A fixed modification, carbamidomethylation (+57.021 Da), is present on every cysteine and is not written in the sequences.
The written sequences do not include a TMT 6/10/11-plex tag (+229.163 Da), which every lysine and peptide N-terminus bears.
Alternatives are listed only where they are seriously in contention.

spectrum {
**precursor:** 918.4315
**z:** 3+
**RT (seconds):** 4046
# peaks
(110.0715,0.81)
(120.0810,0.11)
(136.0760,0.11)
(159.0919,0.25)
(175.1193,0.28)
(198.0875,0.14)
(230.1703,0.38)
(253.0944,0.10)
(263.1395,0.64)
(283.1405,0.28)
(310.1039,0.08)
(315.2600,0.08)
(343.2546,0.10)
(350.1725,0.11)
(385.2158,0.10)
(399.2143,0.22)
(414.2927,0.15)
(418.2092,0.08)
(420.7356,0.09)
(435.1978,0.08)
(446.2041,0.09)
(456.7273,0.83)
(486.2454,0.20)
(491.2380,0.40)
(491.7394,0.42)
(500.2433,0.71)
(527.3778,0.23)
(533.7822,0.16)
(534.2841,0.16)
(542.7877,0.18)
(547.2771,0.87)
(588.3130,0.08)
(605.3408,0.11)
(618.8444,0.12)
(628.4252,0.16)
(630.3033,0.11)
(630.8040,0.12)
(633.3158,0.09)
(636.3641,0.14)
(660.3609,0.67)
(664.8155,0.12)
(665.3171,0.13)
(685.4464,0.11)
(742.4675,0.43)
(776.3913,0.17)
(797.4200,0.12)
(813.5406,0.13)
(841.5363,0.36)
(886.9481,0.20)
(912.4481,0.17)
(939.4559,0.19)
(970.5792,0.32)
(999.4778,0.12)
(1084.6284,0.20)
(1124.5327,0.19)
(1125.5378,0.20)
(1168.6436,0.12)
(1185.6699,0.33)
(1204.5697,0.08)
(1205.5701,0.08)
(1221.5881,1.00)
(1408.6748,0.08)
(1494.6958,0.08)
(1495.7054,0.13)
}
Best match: MADLHDSIM[Oxidation]SWPGQYSTQVGER
Match confidence: 99%
Elemental formula: C115[13C]4H182N31[15N]O39S2; Calculated mass: 2752.2788 Da; Mass error: -2.2 ppm; Explained intensity: 63%; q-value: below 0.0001; Measured neutral mass: 2752.273 Da; Order not shown by the fragments: M1-D3, I8-M9, S10-W11, G13-Q14, S16-T17, Q18-E21
Explained peaks: 110.0715 immonium H, 136.0760 immonium Y, 159.0919 immonium W, 175.1193 y1, 230.1703 intact tag, 253.0944 internal-HD, 283.1405 internal-PGQ, 399.2143 b5++, 446.2041 internal-PGQY, 456.7273 b6++, 491.2380 b7-H2O++, 491.7394 b7-H2O++ iso1, 500.2433 b7++, 547.2771 b3, 588.3130 y5, 630.3033 b9++, 630.8040 b9++ iso1, 660.3609 b4, 664.8155 b10-H2O++, 665.3171 b10-H2O++ iso1, 776.3913 y7, 797.4200 b5, 912.4481 b6, 939.4559 y8, 999.4778 b7, 1124.5327 y10, 1125.5378 y10 iso1, 1204.5697 y11-NH3, 1205.5701 y11-NH3 iso1, 1221.5881 y11, 1494.6958 y13, 1495.7054 y13 iso1

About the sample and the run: The sample analysed here came from Drosophila melanogaster. The sample: extract: iPOND streptavidin pull-down of EdU-labelled nascent chromatin; multiplexed conditions: EdU pulse and thymidine chase replicates. Protein digestion was performed with trypsin. MS/MS fragmentation: HCD.